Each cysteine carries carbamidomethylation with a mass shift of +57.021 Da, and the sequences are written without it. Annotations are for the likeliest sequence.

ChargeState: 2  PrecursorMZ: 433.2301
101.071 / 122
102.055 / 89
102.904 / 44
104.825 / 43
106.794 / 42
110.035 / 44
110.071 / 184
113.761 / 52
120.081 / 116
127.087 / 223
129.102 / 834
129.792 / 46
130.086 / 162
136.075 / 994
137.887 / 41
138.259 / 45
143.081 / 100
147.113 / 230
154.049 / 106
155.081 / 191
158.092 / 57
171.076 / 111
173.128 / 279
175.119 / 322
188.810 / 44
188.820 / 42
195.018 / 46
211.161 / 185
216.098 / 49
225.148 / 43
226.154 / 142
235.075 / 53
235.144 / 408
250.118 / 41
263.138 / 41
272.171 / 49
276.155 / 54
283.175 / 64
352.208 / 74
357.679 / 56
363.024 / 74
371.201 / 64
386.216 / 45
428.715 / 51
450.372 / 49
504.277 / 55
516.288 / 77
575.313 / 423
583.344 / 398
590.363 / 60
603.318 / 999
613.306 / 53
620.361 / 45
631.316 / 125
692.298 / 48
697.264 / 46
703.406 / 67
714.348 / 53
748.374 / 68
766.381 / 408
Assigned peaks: 175.119 [y1 +R], 516.288 [y4 +QNV], 603.318 [y5 +S], 766.381 [y6 +Y], 263.138 [b2 +VY], 158.092 [y1-NH3], 371.201 [y3-NH3], 748.374 [y6-H2O], 235.144 [a2], 101.071 [immonium Q], 136.075 [immonium Y]
Proposed peptide: VYSQNVR
Assignment confidence: fairly high
Monoisotopic mass: 864.4454 Da; Precursor error: +0.3 ppm; Matched intensity: 39%; Bond coverage: 4 of 6; Precursor neutral mass: 864.446 Da; Residues the ladder does not order: Q4-V6

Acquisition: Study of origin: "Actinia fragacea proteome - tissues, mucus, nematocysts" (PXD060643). Source organism: Actinia fragacea. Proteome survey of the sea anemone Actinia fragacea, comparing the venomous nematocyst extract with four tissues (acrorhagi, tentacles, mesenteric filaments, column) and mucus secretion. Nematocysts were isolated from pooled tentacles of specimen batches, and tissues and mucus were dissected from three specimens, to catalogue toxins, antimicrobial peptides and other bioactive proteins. Conditions of this sample: material: nematocysts; extract: SDT buffer protein extract, trypsin digest. Digestion protease: trypsin. Data were collected on Q Exactive HF.